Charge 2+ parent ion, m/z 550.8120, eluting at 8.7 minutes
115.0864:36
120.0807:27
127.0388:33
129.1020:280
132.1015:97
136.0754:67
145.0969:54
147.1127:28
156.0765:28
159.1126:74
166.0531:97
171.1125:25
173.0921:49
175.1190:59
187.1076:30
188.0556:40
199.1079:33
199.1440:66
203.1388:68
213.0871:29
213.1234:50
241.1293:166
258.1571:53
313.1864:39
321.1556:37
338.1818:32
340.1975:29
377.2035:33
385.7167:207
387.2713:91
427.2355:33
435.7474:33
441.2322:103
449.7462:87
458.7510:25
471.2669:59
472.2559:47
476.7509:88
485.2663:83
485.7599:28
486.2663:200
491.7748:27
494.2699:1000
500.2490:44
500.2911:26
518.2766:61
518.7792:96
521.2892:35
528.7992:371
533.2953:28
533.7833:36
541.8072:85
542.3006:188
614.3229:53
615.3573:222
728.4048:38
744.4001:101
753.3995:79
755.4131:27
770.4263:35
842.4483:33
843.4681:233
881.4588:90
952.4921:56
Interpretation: TRVEQRQAL, probability 99%
Modifications: none
Matched intensity: 43%
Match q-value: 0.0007
Source protein: Helicase SRCAP (SRCAP, Q6ZRS2)
Protein positions: 2093-2101
Species: Homo sapiens
Matched peaks:
115.0864:36 = ?
120.0807:27 = ?
127.0388:33 = ?
129.1020:280 = ?
132.1015:97 = y1
136.0754:67 = ?
145.0969:54 = ?
147.1127:28 = ?
156.0765:28 = ?
159.1126:74 = ?
166.0531:97 = ?
171.1125:25 = ?
173.0921:49 = ?
175.1190:59 = ?
187.1076:30 = ?
188.0556:40 = ?
199.1079:33 = ?
199.1440:66 = ?
203.1388:68 = y2
213.0871:29 = ?
213.1234:50 = ?
241.1293:166 = b2-NH3
258.1571:53 = b2
313.1864:39 = y3-H2O
321.1556:37 = ?
338.1818:32 = ?
340.1975:29 = b3-NH3
377.2035:33 = b6-NH3++
385.7167:207 = b6++
387.2713:91 = ?
427.2355:33 = ?
435.7474:33 = ?
441.2322:103 = b7-NH3++
449.7462:87 = b7++
458.7510:25 = ?
471.2669:59 = ?
472.2559:47 = ?
476.7509:88 = b8-NH3++
485.2663:83 = b8++
485.7599:28 = ?
486.2663:200 = b4
491.7748:27 = y8-NH3++
494.2699:1000 = ?
500.2490:44 = ?
500.2911:26 = y8++
518.2766:61 = ?
518.7792:96 = ?
521.2892:35 = ?
528.7992:371 = ?
533.2953:28 = ?
533.7833:36 = ?
541.8072:85 = prec-H2O++
542.3006:188 = prec-NH3++
614.3229:53 = b5
615.3573:222 = y5
728.4048:38 = ?
744.4001:101 = y6
753.3995:79 = b6-NH3
755.4131:27 = ?
770.4263:35 = b6
842.4483:33 = ?
843.4681:233 = y7
881.4588:90 = b7-NH3
952.4921:56 = b8-NH3

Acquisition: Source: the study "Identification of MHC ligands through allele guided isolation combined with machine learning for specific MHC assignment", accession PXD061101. The biological material was derived from Homo sapiens. Conditions of this sample: strain: LP-1; material: cell line MHC class I immunopeptides; extract: 50% acetonitrile C18 elution. The analysis was done without digesting the sample with a protease. Instrument and fragmentation method: Q Exactive, HCD.